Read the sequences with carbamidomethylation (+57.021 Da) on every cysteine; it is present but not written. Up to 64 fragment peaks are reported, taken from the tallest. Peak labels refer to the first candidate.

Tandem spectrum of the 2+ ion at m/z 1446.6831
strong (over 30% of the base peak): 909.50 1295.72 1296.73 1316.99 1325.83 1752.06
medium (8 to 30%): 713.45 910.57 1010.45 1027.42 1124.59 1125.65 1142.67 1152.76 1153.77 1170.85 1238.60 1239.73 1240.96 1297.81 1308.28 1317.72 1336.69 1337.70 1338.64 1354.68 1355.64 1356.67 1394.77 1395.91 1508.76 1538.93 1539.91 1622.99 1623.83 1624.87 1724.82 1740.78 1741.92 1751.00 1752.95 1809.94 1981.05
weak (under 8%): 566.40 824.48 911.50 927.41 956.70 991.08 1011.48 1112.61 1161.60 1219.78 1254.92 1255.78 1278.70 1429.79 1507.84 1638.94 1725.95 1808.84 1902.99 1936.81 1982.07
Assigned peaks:
956.70 → y7
1152.76 → y9 +PV
1538.93 → y13
1751.00 → y15 +LV
1027.42 → b8
1142.67 → b9 +D
1354.68 → b11 +LV
1740.78 → b15
824.48 → b7-NH3
1010.45 → b8-NH3
1124.59 → b9-H2O
1238.60 → b10-NH3
1336.69 → b11-H2O
1337.70 → b11-NH3
1394.77 → b12-NH3
1507.84 → b13-H2O
1508.76 → b13-NH3
1809.94 → a16
1011.48 → b8-NH3 13C
1125.65 → b9-H2O 13C
1338.64 → b11-NH3 13C
1395.91 → b12-NH3 13C
Sequence: FYTEEGNWDLVGNNTPVFFFRDPK
Chance of being right: 90%
Theoretical neutral mass: 2891.3555 Da; Precursor mass error: -1.3 ppm; Explained intensity: 28%; Backbone bonds with an ion: 5 of 23; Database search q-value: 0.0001

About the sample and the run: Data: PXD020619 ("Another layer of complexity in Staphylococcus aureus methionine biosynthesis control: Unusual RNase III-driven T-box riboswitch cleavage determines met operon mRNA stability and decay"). Organism of origin: Staphylococcus aureus subsp. aureus str. Newman. Sample conditions: strain: Newman; material: cells; medium: chemically defined medium without methionine; treatment: methionine addition after methionine deprivation; dose: 10 mM methionine; time: 240 min after methionine addition; method: Orbitrap Elite, label-free. Proteolysis was carried out with trypsin. Fragmentation by CID. Fragment masses are of low resolution, good to about 0.5 m/z.